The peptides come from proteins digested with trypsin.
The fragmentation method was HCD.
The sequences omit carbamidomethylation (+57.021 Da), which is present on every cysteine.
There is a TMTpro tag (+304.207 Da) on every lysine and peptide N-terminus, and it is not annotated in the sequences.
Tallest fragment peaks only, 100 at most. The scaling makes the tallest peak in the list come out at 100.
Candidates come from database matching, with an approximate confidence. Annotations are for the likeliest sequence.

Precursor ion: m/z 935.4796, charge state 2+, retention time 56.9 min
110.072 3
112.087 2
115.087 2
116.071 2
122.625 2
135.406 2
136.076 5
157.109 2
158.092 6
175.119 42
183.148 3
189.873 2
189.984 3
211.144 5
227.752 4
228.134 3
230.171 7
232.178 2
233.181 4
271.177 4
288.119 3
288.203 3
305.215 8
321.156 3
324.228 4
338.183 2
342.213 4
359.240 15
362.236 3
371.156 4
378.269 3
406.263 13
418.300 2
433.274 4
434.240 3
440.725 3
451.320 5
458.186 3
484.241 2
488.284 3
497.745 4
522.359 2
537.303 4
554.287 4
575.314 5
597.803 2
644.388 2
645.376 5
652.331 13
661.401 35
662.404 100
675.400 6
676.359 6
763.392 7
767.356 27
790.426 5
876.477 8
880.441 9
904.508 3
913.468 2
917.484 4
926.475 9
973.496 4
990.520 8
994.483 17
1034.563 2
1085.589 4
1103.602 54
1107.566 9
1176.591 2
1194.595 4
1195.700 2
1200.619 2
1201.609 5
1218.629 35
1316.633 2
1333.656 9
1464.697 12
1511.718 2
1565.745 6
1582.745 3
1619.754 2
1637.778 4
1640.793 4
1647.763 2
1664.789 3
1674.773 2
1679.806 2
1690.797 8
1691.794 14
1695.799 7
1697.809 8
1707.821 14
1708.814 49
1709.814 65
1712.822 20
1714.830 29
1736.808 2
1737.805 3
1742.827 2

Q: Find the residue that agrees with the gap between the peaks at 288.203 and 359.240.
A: The gap equals 71.037 and corresponds to alanine (A), which has a residue mass of 71.037.

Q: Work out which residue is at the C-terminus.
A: Arginine, symbol R.

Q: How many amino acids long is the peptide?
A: The peptide is 14 residues long.

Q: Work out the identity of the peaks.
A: 175.119 y1 +R; 288.203 y2 +L; 359.240 y3 +A; 488.284 y4 +E; 575.314 y5 +S; 676.359 y6 +T; 763.392 y7 +S; 876.477 y8 +L; 990.520 y9 +N; 1103.602 y10 +L; 1218.629 y11 +D; 1333.656 y12 +D; 1464.697 y13 +M; 406.263 b1 +T; 537.303 b2 +M; 652.331 b3 +D; 767.356 b4 +D; 880.441 b5 +L; 994.483 b6 +N; 1107.566 b7 +L; 1194.595 b8 +S; 1511.718 b11 +TSE; 1582.745 b12 +A; 157.109 y1-H2O; 158.092 y1-NH3; 271.177 y2-NH3; 342.213 y3-NH3; 973.496 y9-NH3; 1085.589 y10-H2O; 1200.619 y11-H2O; 1201.609 y11-NH3; 1316.633 y12-NH3; 1176.591 b8-H2O; 378.269 a1; 926.475 parent-H2O 2+; 228.134 int. LN; 288.119 int. SEA; 458.186 int. DDLN; 112.087 imm. R-NH3; 305.215 cleaved tag

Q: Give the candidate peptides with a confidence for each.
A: TMDDLNLSTSEALR, probability 0.99

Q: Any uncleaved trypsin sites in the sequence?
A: No.